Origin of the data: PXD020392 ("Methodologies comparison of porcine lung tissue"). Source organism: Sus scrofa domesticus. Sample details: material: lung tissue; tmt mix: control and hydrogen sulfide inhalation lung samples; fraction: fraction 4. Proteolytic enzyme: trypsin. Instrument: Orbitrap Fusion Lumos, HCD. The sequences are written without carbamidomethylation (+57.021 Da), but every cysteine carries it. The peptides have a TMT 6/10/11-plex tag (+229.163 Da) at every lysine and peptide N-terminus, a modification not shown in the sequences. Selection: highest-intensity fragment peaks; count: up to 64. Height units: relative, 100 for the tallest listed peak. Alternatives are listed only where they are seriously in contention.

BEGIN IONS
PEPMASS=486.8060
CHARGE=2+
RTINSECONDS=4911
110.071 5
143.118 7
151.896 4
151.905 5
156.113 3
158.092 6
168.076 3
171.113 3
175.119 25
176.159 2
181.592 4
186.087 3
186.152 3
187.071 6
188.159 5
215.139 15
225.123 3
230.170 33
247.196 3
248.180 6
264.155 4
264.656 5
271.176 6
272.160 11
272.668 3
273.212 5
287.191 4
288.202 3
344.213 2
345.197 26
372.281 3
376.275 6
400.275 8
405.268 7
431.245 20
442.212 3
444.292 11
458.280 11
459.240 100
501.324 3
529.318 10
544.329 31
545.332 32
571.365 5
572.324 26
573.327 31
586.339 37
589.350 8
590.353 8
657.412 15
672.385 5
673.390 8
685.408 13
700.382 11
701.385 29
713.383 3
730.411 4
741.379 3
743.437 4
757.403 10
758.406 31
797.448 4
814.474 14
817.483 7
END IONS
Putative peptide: GLEGVIR 0.98
Modifications: only the fixed ones | Calculated mass: 971.5967 Da | Precursor error: +0.8 ppm | Matched intensity: 24% | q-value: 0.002 | Residues whose order the peaks leave open: none
Identified fragments:
| m/z | ion |
|---|---|
| 158.092 | y1-NH3 |
| 175.119 | y1 |
| 230.170 | cleaved tag |
| 271.176 | y2-NH3 |
| 287.191 | b1 |
| 288.202 | y2 |
| 372.281 | a2 |
| 400.275 | b2 |
| 444.292 | y4 |
| 501.324 | a3 |
| 529.318 | b3 |
| 586.339 | b4 |
| 657.412 | a5 |
| 685.408 | b5 |